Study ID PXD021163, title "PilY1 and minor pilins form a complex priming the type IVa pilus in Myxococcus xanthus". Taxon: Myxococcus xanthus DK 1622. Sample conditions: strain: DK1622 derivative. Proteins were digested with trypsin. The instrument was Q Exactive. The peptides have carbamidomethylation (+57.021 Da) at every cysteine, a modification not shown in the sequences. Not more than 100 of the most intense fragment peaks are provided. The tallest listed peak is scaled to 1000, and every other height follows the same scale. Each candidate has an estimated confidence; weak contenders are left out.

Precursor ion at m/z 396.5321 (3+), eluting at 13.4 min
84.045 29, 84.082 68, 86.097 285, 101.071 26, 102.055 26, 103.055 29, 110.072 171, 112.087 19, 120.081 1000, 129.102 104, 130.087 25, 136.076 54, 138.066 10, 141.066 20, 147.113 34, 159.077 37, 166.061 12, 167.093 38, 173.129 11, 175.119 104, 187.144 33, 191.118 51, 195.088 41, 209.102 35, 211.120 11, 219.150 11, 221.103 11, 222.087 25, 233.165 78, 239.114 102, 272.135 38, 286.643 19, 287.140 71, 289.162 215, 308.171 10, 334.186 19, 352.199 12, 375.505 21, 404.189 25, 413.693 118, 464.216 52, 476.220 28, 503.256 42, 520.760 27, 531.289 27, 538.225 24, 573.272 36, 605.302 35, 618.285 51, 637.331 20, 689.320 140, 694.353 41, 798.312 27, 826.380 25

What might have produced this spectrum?
FLTHADVDNR (almost certain)

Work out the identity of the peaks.
175.119 y1, 289.162 y2, 404.189 y3, 503.256 y4, 618.285 y5, 689.320 y6, 826.380 y7, 413.693 y7(2+), 464.216 y8(2+), 520.760 y9(2+), 272.135 y2-NH3, 233.165 a2, 209.102 int(HA), 211.120 int(TH-CO), 221.103 int(TH-H2O), 239.114 int(TH), 334.186 int(LTH-H2O), 352.199 int(LTH), 86.097 immonium L/I, 110.072 immonium H, 112.087 immonium R-NH3, 120.081 immonium F

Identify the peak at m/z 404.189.
What appears at m/z 404.189 is y3, namely the last 3 residues (DNR), charge 1+.

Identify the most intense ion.
m/z 120.081 is immonium F: the immonium ion of phenylalanine.

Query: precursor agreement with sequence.
Referenced to the computed m/z of 396.5316, the error is +1.2 ppm.